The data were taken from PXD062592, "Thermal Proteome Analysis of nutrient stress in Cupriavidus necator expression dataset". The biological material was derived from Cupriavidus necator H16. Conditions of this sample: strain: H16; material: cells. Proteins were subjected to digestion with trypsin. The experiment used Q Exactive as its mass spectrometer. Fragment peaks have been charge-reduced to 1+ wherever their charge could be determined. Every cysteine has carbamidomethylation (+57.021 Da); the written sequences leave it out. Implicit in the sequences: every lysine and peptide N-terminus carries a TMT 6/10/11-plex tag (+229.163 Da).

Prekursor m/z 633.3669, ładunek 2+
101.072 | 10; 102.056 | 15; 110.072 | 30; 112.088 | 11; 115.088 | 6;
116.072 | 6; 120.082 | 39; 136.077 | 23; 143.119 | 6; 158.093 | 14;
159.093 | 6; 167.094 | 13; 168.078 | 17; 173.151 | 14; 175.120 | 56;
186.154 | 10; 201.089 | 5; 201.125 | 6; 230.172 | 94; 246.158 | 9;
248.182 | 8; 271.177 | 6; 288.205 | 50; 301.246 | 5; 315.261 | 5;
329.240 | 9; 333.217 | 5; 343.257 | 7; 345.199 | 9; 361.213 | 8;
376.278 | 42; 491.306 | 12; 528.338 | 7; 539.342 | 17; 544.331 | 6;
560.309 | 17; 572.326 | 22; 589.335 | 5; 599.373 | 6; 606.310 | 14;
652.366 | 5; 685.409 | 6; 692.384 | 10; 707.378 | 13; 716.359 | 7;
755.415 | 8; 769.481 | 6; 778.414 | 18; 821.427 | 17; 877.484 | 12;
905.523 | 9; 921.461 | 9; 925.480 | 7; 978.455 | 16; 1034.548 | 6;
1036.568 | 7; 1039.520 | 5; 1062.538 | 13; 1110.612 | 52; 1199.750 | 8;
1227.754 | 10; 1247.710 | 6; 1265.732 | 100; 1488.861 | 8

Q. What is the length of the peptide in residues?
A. Residue count: 9.

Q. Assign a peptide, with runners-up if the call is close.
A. MAQFAVLTR
Probability: 95%

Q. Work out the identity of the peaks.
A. imm(Q) 101.072 | imm(R-NH3) 112.088 | imm(F) 120.082 | y1-NH3 158.093 | y1 175.120 | intact tag 230.172 | y5-H2O²⁺ 271.177 | a1 333.217 | b1 361.213 | b3 560.309 | b4 707.378 | b5 778.414 | b6 877.484 | y8 905.523 | precursor 1265.732

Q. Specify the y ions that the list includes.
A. y1 and y8.